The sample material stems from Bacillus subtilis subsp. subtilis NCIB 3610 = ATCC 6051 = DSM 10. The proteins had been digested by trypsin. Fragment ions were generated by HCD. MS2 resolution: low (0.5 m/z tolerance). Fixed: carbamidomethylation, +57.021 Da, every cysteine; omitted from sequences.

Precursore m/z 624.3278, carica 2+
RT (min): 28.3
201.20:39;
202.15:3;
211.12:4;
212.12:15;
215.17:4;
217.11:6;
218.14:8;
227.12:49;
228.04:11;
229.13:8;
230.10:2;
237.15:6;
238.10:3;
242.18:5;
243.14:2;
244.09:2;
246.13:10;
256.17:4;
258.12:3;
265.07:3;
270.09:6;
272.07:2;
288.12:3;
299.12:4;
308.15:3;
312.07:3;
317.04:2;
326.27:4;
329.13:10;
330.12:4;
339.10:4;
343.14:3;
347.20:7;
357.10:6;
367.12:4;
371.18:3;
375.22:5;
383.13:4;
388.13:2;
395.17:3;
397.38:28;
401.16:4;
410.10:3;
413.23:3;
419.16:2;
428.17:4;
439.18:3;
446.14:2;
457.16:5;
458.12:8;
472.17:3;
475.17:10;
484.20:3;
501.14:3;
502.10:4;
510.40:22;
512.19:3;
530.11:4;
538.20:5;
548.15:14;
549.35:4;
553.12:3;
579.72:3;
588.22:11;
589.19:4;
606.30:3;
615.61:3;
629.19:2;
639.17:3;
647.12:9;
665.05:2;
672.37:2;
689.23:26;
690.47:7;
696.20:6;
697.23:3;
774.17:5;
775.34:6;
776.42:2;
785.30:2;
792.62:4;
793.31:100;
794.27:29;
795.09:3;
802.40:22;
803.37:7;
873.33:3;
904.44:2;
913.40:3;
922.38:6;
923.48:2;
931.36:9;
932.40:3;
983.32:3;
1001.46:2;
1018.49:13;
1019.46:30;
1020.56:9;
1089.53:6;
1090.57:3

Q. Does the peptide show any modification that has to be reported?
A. No, none to report.

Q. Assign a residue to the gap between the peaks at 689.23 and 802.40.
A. The step is 113.17; leucine or isoleucine (L/I) has residue mass 113.08 and matches it.

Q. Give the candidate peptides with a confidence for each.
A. ASASELTLQEAK [0.99]

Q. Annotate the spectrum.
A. 201.20 [y2-NH3]; 689.23 [y6]; 802.40 [y7]; 212.12 [b3-H2O]; 1018.49 [y9]; 588.22 [y5]; 475.17 [y4]; 329.13 [y3-H2O]; 931.36 [y8]; 218.14 [y2]; 347.20 [y3]; 803.37 [y7 M+1]; 1089.53 [y10]; 589.19 [y5 M+1]; 299.12 [b4-H2O]; 428.17 [b5-H2O]; 913.40 [y8-H2O]; 1090.57 [y10 M+1]; 932.40 [y8 M+1]; 1001.46 [y9-NH3]; 317.04 [b4]; 446.14 [b5]